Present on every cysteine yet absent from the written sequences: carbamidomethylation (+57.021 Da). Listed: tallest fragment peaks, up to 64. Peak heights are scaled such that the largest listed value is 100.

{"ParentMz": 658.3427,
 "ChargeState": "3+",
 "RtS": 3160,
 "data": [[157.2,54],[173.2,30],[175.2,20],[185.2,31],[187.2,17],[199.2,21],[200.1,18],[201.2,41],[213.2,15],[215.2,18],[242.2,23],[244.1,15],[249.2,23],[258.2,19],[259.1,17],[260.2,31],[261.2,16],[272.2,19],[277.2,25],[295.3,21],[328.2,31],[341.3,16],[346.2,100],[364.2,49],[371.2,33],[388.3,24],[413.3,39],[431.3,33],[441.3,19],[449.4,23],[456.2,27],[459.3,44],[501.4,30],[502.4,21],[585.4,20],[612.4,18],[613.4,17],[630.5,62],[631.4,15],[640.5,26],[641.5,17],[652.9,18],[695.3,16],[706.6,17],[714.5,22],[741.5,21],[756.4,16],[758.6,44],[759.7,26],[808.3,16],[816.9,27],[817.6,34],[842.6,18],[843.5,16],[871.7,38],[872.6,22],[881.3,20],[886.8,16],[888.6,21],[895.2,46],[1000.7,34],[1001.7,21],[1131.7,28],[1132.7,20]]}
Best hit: [Formyl]-ALKDEEKMELQEIQLK
Estimated probability: 55%
Lower-ranked matches: ALK[Formyl]DEEKMELQEIQLK (confidence 30%)
Positional isomers that this scan does not fully resolve.
Measured neutral mass: 1972.006 Da
What each peak is for the first candidate: 185.2 a2; 213.2 b2; 260.2 y2; 341.3 b3; 388.3 y3; 501.4 y4; 585.4 b5; 630.5 y5; 631.4 y5 13C; 695.3 y11++; 714.5 b6; 741.5 y6-NH3; 758.6 y6; 816.9 y13++; 842.6 b7; 871.7 y7; 872.6 y7 13C; 881.3 y14++; 1000.7 y8; 1001.7 y8 13C; 1131.7 y9; 1132.7 y9 13C

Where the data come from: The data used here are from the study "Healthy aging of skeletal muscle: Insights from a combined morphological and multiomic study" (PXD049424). The sample under study is from Homo sapiens. Sample details: material: skeletal muscle biopsy; clinical group: healthy (no neuromuscular disorder); extract: whole tissue protein lysate, tryptic digest. Cleavage enzyme: trypsin. How were the spectra acquired? On Orbitrap Fusion Lumos, using HCD. Fragment masses are of low resolution, good to about 0.5 m/z.